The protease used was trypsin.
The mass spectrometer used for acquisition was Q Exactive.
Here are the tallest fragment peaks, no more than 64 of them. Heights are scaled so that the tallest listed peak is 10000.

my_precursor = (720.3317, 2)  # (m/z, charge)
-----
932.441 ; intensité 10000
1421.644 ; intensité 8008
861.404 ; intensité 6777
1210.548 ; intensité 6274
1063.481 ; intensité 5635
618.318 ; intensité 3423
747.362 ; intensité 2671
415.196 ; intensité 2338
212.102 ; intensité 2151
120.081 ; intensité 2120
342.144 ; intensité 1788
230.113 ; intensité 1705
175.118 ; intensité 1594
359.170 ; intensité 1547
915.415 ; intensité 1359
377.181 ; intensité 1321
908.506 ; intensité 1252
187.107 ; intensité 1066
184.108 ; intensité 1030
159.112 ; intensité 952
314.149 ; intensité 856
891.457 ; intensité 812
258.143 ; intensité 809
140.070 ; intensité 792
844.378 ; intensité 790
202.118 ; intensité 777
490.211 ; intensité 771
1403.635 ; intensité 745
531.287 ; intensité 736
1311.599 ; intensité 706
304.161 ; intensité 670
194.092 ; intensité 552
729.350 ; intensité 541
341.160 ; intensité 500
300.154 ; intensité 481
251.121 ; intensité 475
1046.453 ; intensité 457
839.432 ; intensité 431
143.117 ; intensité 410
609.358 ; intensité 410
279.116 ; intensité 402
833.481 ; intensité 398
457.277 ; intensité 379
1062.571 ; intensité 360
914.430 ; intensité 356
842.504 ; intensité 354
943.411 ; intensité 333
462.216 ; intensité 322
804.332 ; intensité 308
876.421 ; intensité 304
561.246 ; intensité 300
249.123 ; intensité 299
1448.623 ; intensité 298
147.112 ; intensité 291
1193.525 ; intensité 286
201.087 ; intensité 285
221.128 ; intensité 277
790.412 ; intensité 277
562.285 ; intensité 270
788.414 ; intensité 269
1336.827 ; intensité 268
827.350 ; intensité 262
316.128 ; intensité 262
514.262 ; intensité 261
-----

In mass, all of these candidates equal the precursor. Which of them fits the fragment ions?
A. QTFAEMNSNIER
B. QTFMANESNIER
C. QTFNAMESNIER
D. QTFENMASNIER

Final answer: B, QTFMANESNIER. Matched b and y fragment ions: 9 for A, 12 for B, 10 for C and 9 for D.

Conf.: 0.99
Explained peaks:
y_1: 175.118
y_2: 304.161
y_4: 531.287
y_5: 618.318
y_6: 747.362
y_7: 861.404
y_8: 932.441
y_9: 1063.481
y_10: 1210.548
y_11: 1311.599
b_2: 230.113
b_3: 377.181
y_4-NH3: 514.262
y_6-H2O: 729.350
y_7-NH3: 844.378
y_8-H2O: 914.430
y_8-NH3: 915.415
y_9-NH3: 1046.453
y_10-NH3: 1193.525
b_2-H2O: 212.102
b_3-H2O: 359.170
b_4-H2O: 490.211
b_5-H2O: 561.246
b_7-H2O: 804.332
a_2: 202.118
internal TF-CO: 221.128
internal TF: 249.123
internal FM-CO: 251.121
internal FM: 279.116
imm F: 120.081